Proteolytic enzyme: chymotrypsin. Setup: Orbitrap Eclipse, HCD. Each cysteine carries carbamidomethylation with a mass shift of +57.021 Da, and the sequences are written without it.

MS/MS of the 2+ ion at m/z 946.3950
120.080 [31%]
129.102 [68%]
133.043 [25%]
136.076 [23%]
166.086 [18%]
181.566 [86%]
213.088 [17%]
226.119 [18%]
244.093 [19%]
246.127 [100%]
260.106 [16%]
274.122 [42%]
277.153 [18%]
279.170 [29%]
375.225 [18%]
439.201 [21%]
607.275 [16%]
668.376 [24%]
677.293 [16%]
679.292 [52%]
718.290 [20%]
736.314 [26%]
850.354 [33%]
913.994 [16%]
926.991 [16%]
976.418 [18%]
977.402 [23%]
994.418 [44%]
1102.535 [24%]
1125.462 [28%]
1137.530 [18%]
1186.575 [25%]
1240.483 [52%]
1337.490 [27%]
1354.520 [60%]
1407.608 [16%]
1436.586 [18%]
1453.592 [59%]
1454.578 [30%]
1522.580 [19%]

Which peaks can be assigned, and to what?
{"y1 +F": 166.086, "y2 +L": 279.170, "y3 +C": 439.201, "b5": 607.275, "b6 +E": 736.314, "b7 +N": 850.354, "b9 +GS": 994.418, "b10 +M": 1125.462, "b11 +D": 1240.483, "b12 +N": 1354.520, "b13 +V": 1453.592, "b12-NH3": 1337.490, "b13-H2O++": 718.290, "int EN": 244.093, "int CL-CO": 246.127, "int VC": 260.106, "int CL": 274.122, "imm(F)": 120.080, "imm(C(cam))": 133.043}

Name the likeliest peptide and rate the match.
KSDFEENGSMDNVCLF (0.99)

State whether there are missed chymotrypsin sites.
2 missed: after F4 and L15.

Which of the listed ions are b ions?
b5, b6, b7, b9, b10, b11, b12 and b13.

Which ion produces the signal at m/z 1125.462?
The peak at m/z 1125.462 is assigned to b10, which represents the first 10 residues (KSDFEENGSM), charge 1+.